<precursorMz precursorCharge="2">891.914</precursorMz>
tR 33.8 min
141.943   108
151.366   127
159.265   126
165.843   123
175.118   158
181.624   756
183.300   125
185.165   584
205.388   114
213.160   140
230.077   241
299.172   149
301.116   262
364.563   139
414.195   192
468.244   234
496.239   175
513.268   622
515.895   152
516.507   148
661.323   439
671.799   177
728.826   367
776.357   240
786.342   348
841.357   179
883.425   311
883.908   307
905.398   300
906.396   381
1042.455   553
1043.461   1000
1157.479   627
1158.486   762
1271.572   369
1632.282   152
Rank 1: LVDNAIDHEDNEAATR
P(correct): 0.99
Other possibilities: nothing close
PTMs: none
Calculated mass: 1781.8180 Da
Explained intensity: 47%
Backbone bonds with an ion: 8 of 15
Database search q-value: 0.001
Peaks accounted for: 175.118 is y1; 185.165 is a2; 213.160 is b2; 299.172 is int(NAI); 301.116 is int(DNA); 414.195 is int(DNAI); 496.239 is b5-NH3; 513.268 is b5; 661.323 is y6; 776.357 is y7; 905.398 is y8; 1042.455 is y9; 1157.479 is y10; 1158.486 is y10 M+1

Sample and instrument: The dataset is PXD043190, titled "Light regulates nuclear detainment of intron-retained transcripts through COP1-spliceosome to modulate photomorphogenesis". organism=Arabidopsis thaliana. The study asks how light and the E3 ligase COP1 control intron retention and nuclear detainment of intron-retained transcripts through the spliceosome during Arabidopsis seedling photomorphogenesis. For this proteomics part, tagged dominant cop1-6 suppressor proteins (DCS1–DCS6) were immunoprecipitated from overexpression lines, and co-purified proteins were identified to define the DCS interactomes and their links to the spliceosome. Proteins were digested with trypsin. How were the spectra acquired? On Orbitrap Fusion, using HCD.